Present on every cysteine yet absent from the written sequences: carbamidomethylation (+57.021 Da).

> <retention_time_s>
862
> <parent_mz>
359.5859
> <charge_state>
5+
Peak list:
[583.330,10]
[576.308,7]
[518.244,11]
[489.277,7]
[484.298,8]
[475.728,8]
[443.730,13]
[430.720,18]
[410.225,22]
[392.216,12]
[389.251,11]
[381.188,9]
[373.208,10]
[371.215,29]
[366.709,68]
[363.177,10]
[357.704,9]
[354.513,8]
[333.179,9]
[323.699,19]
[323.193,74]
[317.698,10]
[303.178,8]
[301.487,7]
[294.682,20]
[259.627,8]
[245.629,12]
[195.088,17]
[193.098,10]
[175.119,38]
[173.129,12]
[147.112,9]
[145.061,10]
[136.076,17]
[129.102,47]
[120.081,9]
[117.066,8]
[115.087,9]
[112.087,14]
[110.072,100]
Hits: {"HGVSHKVDDSSGSIGRR": 0.99}
Molecular formula: C72H120N28O26
Calculated monoisotopic mass: 1792.8929 Da
Share of listed intensity explained: 66%
Cleavages seen: 10 of 16
Organism: Homo sapiens
Order not fixed by the main ion series: H1-G2, V3-S4, K6-V7, S13-R16
Fragment matches: 110.072 is imm. H | 112.087 is imm. R-17 | 117.066 is int SG-28 | 145.061 is int SG | 175.119 is y1 | 195.088 is b2 | 259.627 is b5^2+ | 294.682 is y5^2+ | 323.193 is y6^2+ | 357.704 is y7-18^2+ | 363.177 is b4-18 | 366.709 is y7^2+ | 371.215 is y3-17 | 373.208 is b7^2+ | 381.188 is b4 | 410.225 is y8^2+ | 430.720 is b8^2+ | 484.298 is y4-17 | 518.244 is b5

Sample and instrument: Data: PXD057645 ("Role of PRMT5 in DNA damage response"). Taxonomy: Homo sapiens. Sample details: treatment: untreated. enzyme=trypsin. Spectra from Orbitrap Exploris 240, fragmentation method HCD.